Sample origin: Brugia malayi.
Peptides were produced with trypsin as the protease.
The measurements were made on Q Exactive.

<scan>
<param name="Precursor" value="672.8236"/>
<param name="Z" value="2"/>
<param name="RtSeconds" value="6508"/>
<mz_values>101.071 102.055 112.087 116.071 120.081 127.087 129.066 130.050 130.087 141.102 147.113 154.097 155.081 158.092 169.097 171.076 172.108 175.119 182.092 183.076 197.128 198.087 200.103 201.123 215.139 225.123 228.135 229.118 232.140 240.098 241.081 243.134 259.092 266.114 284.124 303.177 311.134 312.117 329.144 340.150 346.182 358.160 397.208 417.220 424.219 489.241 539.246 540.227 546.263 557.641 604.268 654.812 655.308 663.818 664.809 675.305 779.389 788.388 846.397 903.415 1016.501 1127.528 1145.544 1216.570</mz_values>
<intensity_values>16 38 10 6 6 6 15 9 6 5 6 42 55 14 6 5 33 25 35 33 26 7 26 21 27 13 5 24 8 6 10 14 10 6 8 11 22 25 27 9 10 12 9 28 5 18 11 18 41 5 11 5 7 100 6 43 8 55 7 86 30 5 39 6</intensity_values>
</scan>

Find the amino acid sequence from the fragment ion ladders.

The 2+ precursor at m/z 672.8236 corresponds to a neutral mass of 1343.633 Da.

From a start of water plus a proton (19.018), the y ions read from the C-terminal end:
y1 175.119: +156.101 = R
y2 232.140: +57.021 = G
y3 346.182: +114.042 = N
y4 417.220: +71.038 = A
y5 546.263: +129.043 = E
y6 675.305: +129.042 = E
y7 788.388: +113.083 = L/I
y8 903.415: +115.027 = D
y9 1016.501: +113.086 = L/I
y10 1145.544: +129.043 = E
y11 1216.570: +71.026 = A
Subtract the last y ion from the whole peptide (MH+): 128.07 = Q

Start at 1.007 (a proton) and follow the b series from the N-terminus:
b2 200.103: +199.096 = a gap that may be A + Q (this step gives no order)
b3 329.144: +129.041 = E

The matching peptide is QAEIDLEEANGR; 1343.632 Da is its calculated mass. Note that the steps do not separate L from I.

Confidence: secure
Assignments:
ion	m/z
a1	101.07
immonium E	102.06
immonium R-NH3	112.09
y1-NH3	158.09
a2	172.11
y1	175.12
b2-H2O	182.09
b2-NH3	183.08
b2	200.10
ID-CO internal	201.12
EI-CO internal	215.14
EI-H2O internal	225.12
ID internal	229.12
y2	232.14
EE-H2O internal	241.08
EI internal	243.13
EE internal	259.09
b3-H2O	311.13
b3-NH3	312.12
b3	329.14
EID-H2O internal	340.15
y3	346.18
EID internal	358.16
y4	417.22
b4-H2O	424.22
b5-H2O	539.25
b5-NH3	540.23
y5	546.26
precursor-H2O++	663.82
y6	675.31
y7	788.39
y8	903.42
y9	1016.50
y10-H2O	1127.53
y10	1145.54
y11	1216.57